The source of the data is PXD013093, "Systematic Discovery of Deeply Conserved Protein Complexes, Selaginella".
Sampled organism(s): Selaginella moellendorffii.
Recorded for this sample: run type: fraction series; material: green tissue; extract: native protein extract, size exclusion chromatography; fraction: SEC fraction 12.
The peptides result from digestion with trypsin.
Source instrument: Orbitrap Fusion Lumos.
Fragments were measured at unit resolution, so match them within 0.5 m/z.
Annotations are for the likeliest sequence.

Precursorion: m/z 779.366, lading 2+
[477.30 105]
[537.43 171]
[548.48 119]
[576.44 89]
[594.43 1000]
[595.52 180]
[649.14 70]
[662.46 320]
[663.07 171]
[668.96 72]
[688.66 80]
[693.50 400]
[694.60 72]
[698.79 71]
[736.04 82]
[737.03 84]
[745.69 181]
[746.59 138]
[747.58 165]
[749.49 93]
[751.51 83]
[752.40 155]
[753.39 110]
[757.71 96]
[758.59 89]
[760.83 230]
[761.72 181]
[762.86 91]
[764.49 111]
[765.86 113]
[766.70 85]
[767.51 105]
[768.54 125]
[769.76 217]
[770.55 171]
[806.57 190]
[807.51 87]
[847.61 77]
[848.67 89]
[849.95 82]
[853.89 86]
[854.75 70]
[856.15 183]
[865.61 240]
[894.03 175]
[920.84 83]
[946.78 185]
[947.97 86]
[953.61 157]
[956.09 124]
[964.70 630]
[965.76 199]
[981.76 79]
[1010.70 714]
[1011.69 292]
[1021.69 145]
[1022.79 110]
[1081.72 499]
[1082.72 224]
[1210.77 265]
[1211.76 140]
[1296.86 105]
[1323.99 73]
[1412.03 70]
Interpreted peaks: y4 (537.43) | y5 +G (594.43) | y6 +V (693.50) | y7 +I (806.57) | y8 +M(ox) (953.61) | y9 +G (1010.70) | y10 +A (1081.72) | y11 +E (1210.77) | y12 +L (1323.99) | y12 2+ (662.46) | y13 2+ +F (736.04) | b5 (548.48) | b7 +GM(ox) (752.40) | b8 +I (865.61) | b9 +V (964.70) | b10 +G (1021.69) | b12 +GW(diox) (1296.86) | y5-H2O (576.44) | b8-H2O (847.61) | b4 or y8 2+ (477.30) | y5 isotope (595.52) | y6 isotope (694.60) | y7 isotope (807.51) | b9 isotope (965.76) | y9 isotope (1011.69) | b10 isotope (1022.79) | y10 isotope (1082.72) | y11 isotope (1211.76)
Proposed sequence: SFLEAGM(ox)IVGGW(diox)DK
Est. probability: 85%
Molecular formula: C69H104N16O23S | Bonds covered: 11 of 13 | Neutral mass: 1556.717 Da